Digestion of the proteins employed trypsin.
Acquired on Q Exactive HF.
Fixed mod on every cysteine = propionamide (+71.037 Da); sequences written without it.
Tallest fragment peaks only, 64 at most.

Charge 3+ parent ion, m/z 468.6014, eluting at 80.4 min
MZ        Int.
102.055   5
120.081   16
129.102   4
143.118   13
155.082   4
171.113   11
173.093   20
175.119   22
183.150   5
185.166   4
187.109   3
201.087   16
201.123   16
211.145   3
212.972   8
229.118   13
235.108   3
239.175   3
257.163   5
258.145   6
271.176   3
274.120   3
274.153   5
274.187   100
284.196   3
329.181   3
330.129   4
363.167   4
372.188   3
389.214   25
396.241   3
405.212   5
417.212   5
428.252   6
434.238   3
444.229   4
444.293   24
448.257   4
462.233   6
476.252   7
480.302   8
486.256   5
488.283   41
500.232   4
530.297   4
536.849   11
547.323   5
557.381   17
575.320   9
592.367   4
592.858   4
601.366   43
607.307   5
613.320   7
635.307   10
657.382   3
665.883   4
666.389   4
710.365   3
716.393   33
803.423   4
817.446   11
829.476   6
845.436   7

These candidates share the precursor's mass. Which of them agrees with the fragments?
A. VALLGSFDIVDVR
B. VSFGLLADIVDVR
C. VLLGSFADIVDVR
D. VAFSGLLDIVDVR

D.

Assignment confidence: 99%
Fragment ions: imm(F) (120.081), a2+ (143.118), b2+ (171.113), y1+ (175.119), internal LD-CO (201.123), internal LD (229.118), internal FS (235.108), y2-NH3+ (257.163), internal SGL (258.145), y2+ (274.187), internal GLL (284.196), internal AFSG (363.167), y3-NH3+ (372.188), y3+ (389.214), b4+ (405.212), a5+ (434.238), b5-H2O+ (444.229), b5+ (462.233), y4+ (488.283), a6+ (547.323), b6+ (575.320), y5+ (601.366), y6+ (716.393), b8+ (803.423), y7+ (829.476)